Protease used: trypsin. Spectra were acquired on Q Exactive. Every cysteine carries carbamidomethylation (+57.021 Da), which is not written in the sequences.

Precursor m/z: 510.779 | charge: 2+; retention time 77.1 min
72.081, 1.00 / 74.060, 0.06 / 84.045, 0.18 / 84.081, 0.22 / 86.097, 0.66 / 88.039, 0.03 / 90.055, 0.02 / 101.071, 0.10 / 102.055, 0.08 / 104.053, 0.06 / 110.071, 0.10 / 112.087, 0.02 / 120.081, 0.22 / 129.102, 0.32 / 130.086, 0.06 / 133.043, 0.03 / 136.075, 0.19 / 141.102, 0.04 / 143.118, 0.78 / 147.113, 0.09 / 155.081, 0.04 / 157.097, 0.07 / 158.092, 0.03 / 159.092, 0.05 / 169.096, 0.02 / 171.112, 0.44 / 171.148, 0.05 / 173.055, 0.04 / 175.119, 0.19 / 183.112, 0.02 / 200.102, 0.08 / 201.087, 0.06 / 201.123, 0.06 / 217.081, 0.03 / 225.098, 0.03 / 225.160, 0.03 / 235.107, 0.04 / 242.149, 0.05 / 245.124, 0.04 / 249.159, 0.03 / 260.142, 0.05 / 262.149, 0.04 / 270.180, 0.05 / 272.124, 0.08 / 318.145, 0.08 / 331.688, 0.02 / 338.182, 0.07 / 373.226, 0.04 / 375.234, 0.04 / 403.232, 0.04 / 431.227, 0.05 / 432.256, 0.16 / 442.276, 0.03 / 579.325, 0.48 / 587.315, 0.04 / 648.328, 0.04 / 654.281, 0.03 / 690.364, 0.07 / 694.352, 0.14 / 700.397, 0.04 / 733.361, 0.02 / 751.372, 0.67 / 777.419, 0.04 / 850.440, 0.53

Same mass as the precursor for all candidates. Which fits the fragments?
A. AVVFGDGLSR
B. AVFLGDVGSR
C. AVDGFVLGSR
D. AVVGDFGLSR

D. A count of matched b and y ions gives 8 for A, 4 for B, 5 for C and 10 for D.

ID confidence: almost certain
Fragment matches: 175.12 y1; 262.15 y2; 375.23 y3; 432.26 y4; 579.33 y5; 694.35 y6; 751.37 y7; 850.44 y8; 171.11 b2; 270.18 b3; 158.09 y1-NH3; 245.12 y2-NH3; 733.36 y7-H2O; 143.12 a2; 129.10 int VG-CO; 157.10 int VG; 173.06 int GD; 183.11 int LS-H2O; 201.12 int LS; 272.12 int VGD; 72.08 Imm-V; 86.10 Imm-L/I; 88.04 Imm-D; 112.09 Imm-R-NH3; 120.08 Imm-F